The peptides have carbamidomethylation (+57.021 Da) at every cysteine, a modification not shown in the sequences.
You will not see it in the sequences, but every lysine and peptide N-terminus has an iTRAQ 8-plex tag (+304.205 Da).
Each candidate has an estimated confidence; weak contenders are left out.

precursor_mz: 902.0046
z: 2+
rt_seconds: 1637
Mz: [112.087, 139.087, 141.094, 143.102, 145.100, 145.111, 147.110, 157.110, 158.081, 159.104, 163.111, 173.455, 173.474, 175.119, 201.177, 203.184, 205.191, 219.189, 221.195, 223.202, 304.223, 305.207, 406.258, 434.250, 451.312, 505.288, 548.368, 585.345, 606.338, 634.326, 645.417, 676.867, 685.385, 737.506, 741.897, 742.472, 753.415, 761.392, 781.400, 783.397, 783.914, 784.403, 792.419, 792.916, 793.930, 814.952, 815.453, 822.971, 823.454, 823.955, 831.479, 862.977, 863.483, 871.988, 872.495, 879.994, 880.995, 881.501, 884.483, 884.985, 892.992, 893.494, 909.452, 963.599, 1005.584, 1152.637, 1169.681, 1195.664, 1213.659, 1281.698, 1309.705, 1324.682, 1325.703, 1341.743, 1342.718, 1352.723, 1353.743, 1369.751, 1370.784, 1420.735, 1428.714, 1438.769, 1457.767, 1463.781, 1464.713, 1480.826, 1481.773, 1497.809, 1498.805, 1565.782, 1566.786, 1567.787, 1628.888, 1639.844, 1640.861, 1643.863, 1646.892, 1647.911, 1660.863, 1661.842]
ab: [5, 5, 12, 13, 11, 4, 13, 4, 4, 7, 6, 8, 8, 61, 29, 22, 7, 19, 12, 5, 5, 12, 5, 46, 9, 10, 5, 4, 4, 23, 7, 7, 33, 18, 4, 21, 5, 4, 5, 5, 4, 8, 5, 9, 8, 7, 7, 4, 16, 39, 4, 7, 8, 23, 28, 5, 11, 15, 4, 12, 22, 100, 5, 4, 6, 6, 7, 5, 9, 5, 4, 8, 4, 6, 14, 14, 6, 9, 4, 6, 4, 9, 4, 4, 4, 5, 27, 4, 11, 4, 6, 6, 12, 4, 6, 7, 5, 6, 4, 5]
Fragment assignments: 175.119 [y1 +R]; 1169.681 [y6]; 585.345 [y6++]; 1369.751 [y8 +AE]; 685.385 [y8++]; 434.250 [b1 +E]; 505.288 [b2 +A]; 634.326 [b3 +E]; 781.400 [b4 +F]; 909.452 [b5 +Q]; 1341.743 [b6 +K]; 1628.888 [b8 +MR]; 814.952 [b8++]; 1005.584 [y5-NH3]; 1152.637 [y6-NH3]; 1281.698 [y7-NH3]; 1352.723 [y8-NH3]; 676.867 [y8-NH3++]; 406.258 [a1]; 606.338 [a3]; 892.992 [p-H2O++]; 893.494 [p-NH3++]; 112.087 [imm(R-NH3)]; 815.453 [b8++ 13C]
Proposed sequence: EAEFQKMRR
Probability correct: 0.95
Mods: only the fixed ones; Chemical formula: C64[13C]14H131N23[15N]2O21S; Precursor error: -7.5 ppm; Backbone bonds with an ion: 7 of 8; Precursor neutral mass: 1801.995 Da

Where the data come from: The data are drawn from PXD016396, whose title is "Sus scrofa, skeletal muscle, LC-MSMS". The sample comes from Sus scrofa domesticus. Sample conditions: run type: fraction series; strain: Duroc x Landrace x Large White crossbred; material: longissimus dorsi skeletal muscle; multiplexed diets: control (1.31% lysine), lysine deficiency (0.83% lysine), lysine rescue, pooled reference; fraction: 14. The protease here was trypsin. Which instrument and fragmentation? Orbitrap Fusion and HCD.